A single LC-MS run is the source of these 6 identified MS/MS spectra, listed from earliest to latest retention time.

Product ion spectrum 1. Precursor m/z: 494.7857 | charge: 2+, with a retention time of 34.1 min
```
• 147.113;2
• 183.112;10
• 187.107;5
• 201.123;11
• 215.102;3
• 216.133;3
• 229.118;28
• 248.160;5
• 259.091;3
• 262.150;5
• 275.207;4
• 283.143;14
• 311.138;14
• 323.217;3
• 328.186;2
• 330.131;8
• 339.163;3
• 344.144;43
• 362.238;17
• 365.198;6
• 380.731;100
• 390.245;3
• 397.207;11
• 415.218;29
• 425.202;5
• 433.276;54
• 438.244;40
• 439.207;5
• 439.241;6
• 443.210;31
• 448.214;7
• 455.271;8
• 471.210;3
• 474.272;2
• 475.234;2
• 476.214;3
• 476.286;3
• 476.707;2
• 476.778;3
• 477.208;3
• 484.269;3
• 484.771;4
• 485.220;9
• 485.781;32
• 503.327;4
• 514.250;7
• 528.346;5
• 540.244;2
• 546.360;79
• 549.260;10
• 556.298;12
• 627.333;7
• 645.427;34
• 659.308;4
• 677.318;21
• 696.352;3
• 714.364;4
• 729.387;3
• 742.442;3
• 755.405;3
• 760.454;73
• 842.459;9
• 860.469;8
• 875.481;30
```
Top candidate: IDDVIASKK (99%)
Modifications: none | Theoretical neutral mass: 987.5601 Da | Bonds covered: 8 of 8
Identified fragments:
147.11 → y1
275.21 → y2
362.24 → y3
433.28 → y4
546.36 → y5
645.43 → y6
323.22 → y6^2
760.45 → y7
380.73 → y7^2
875.48 → y8
438.24 → y8^2
229.12 → b2
344.14 → b3
443.21 → b4
556.30 → b5
627.33 → b6
714.36 → b7
842.46 → b8
528.35 → y5-18
742.44 → y7-18
425.20 → b4-18
696.35 → b7-18
201.12 → a2
415.22 → a4
485.78 → precursor-18^2
187.11 → internal-DV-28
215.10 → internal-DV
216.13 → internal-SK
328.19 → internal-DVI
330.13 → internal-DDV

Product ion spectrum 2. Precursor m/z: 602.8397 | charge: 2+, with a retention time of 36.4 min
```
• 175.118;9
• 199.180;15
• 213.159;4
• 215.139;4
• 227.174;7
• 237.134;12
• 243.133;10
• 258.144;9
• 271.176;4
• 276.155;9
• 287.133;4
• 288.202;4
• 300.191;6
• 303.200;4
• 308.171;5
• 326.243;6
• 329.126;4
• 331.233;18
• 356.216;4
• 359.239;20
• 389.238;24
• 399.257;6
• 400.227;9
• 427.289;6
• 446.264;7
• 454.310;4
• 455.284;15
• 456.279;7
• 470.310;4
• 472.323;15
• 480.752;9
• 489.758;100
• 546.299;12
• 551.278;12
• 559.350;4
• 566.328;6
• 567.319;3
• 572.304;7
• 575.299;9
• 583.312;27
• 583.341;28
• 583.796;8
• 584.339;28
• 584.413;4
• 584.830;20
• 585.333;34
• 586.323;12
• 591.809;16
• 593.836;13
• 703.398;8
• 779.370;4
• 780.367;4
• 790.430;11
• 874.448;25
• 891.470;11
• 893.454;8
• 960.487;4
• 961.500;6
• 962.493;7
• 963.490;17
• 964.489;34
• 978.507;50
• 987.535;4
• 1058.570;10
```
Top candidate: LISTSKEDLAK (99%)
Modifications: none | Theoretical neutral mass: 1203.6711 Da | Bonds covered: 10 of 10
Identified fragments:
331.23 → y3
446.26 → y4
575.30 → y5
703.40 → y6
790.43 → y7
891.47 → y8
978.51 → y9
489.76 → y9^2
546.30 → y10^2
227.17 → b2
874.45 → b8
987.54 → b9
1058.57 → b10
960.49 → y9-18
480.75 → y9-18^2
199.18 → a2
593.84 → precursor-18^2

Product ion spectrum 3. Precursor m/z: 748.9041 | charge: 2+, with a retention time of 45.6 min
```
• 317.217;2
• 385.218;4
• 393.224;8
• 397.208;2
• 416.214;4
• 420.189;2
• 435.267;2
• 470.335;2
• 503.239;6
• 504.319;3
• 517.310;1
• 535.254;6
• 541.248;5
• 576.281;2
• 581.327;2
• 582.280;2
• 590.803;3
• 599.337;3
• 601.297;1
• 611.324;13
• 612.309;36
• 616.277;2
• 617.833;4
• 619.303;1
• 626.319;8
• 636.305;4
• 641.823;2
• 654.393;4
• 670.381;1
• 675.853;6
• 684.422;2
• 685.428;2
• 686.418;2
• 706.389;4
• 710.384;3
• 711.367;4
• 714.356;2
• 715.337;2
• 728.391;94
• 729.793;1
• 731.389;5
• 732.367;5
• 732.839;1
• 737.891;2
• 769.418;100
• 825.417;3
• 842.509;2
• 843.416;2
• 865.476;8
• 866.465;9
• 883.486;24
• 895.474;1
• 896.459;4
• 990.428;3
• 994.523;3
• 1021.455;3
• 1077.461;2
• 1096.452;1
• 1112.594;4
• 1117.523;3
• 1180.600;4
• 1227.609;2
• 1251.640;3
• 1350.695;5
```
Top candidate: IRDGVLDPQGEAVK (99%)
Modifications: none | Theoretical neutral mass: 1495.7995 Da | Bonds covered: 9 of 13
Identified fragments:
317.22 → y3
728.39 → y7
843.42 → y8
1112.59 → y11
1227.61 → y12
385.22 → b3
654.39 → b6
769.42 → b7
866.47 → b8
994.52 → b9
1180.60 → b11
590.80 → b11^2
1251.64 → b12
626.32 → b12^2
1350.70 → b13
675.85 → b13^2
710.38 → y7-18
711.37 → y7-17
825.42 → y8-18
582.28 → b11-17^2

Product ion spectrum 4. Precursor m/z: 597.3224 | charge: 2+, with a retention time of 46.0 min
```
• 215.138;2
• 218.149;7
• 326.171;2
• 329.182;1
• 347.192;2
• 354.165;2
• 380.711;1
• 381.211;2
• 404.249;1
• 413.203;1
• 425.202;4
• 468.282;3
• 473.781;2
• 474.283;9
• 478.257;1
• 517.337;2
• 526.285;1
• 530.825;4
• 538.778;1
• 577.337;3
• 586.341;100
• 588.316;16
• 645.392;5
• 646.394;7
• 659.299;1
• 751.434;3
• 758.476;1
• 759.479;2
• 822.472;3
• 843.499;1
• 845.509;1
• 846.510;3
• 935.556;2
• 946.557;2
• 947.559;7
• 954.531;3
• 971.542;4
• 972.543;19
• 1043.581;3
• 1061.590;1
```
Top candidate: EEIAYALKEK (99%)
Modifications: none | Theoretical neutral mass: 1192.6340 Da | Bonds covered: 5 of 9
Identified fragments:
404.25 → y3
517.34 → y4
751.43 → y6
822.47 → y7
935.56 → y8
468.28 → y8^2
354.17 → b3-18
425.20 → b4-18
659.30 → b6-18
588.32 → precursor-18^2

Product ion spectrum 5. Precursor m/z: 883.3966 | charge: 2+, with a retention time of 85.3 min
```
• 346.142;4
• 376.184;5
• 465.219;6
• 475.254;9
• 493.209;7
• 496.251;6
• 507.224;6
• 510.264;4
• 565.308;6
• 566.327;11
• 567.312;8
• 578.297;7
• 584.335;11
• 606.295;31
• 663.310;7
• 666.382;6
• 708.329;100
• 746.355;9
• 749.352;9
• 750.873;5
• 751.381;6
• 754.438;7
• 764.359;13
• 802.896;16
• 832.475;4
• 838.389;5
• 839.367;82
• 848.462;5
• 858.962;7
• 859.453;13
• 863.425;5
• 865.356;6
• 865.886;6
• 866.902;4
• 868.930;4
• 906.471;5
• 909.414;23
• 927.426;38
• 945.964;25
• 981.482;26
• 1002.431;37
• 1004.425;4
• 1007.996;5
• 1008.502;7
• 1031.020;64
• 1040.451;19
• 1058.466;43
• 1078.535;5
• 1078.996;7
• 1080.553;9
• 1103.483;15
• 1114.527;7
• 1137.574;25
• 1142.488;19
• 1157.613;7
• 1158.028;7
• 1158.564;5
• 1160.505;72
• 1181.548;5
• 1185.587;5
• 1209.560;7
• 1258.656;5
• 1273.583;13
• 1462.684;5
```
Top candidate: VMDFIGTYMPDYASR (99%)
Modifications: none | Theoretical neutral mass: 1764.7851 Da | Bonds covered: 8 of 14
Identified fragments:
496.25 → y4
708.33 → y6
839.37 → y7
1002.43 → y8
1103.48 → y9
1160.51 → y10
1273.58 → y11
346.14 → b3
493.21 → b4
606.30 → b5
663.31 → b6
764.36 → b7
927.43 → b8
1058.47 → b9
1142.49 → y10-18
746.36 → b7-18
909.41 → b8-18
1040.45 → b9-18
578.30 → a5
376.18 → internal-DFI
507.22 → internal-MDFI

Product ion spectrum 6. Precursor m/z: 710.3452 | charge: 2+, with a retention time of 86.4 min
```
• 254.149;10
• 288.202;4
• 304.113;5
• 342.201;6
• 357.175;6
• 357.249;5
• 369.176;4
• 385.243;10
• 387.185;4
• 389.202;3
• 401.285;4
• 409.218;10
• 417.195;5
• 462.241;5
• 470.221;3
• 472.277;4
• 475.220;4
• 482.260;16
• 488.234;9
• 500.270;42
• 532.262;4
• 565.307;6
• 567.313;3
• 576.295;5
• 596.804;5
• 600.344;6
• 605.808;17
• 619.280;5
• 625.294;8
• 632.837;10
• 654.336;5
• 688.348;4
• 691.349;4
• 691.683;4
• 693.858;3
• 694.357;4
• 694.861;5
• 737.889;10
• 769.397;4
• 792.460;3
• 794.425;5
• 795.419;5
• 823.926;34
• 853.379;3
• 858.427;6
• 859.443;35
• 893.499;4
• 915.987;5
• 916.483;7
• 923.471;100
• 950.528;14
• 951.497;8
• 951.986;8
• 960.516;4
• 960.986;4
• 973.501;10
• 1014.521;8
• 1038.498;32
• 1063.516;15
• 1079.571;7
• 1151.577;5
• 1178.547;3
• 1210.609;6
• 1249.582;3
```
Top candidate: AVADPLSFWEER (90%)
Modifications: none | Theoretical neutral mass: 1418.6830 Da | Bonds covered: 6 of 11
Identified fragments:
619.28 → y4
853.38 → y6
1063.52 → y8
532.26 → y8^2
1178.55 → y9
1249.58 → y10
625.29 → y10^2
357.18 → b4
567.31 → b6
654.34 → b7
475.22 → y7-17^2

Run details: Peptides were produced with trypsin as the protease. Spectra were recorded on LTQ Orbitrap Velos using CID fragmentation.